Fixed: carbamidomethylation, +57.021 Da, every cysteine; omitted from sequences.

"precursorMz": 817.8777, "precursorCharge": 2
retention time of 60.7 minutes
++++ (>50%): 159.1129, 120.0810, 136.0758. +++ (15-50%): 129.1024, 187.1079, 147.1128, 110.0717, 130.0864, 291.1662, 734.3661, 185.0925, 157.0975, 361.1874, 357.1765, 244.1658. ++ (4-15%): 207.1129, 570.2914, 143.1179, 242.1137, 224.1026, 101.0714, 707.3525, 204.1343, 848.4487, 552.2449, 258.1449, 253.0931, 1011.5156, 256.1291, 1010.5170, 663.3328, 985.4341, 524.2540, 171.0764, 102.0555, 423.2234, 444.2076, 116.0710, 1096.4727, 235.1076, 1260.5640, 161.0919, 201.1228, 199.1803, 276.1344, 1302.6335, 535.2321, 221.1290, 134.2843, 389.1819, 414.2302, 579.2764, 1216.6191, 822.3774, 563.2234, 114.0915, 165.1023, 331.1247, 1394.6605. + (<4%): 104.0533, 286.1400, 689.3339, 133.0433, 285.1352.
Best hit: SVSTFQYDHFFEK (very strong, 99%)
Chemical formula: C77H103N17O23 | Explained intensity: 61% | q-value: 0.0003 | Protein match: 5-aminolevulinate synthase, non-specific, mitochondrial (Alas1, Q8VC19) | Order not shown by the fragments: S1-V2, S3-T4, F5-Q6, F11-E12
Ion assignments: 101.07 [Q immonium]; 102.06 [E immonium]; 110.07 [H immonium]; 120.08 [F immonium]; 129.10 [y1-18]; 130.09 [y1-17]; 136.08 [Y immonium]; 147.11 [y1]; 159.11 [a2]; 187.11 [b2]; 253.09 [DH internal]; 256.13 [b3-18]; 258.14 [y2-18]; 276.13 [FQ internal]; 285.14 [HF internal]; 357.18 [b4-18]; 423.22 [y3]; 563.22 [YDHF internal]; 570.29 [y4]; 689.33 [y5-18]; 707.35 [y5]; 822.38 [y6]; 985.43 [y7]; 1096.47 [y8-17]; 1260.56 [y9]
Probable co-eluting peptide: YAPSGFYIASGDISGK/2 at m/z 816.90, with 204.13 [y2]; 235.11 [b2]; 291.17 [y3]; 663.33 [y7]; 734.37 [y8]; 1010.52 [y10]

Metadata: The material is from Mus musculus. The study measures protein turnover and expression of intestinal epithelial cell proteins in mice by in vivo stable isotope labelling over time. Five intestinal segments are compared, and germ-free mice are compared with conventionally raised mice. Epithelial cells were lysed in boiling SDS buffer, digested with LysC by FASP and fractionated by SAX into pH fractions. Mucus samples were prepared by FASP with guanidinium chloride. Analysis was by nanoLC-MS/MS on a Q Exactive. Sample details: fraction: SAX fraction pH 3. Fragmented by HCD.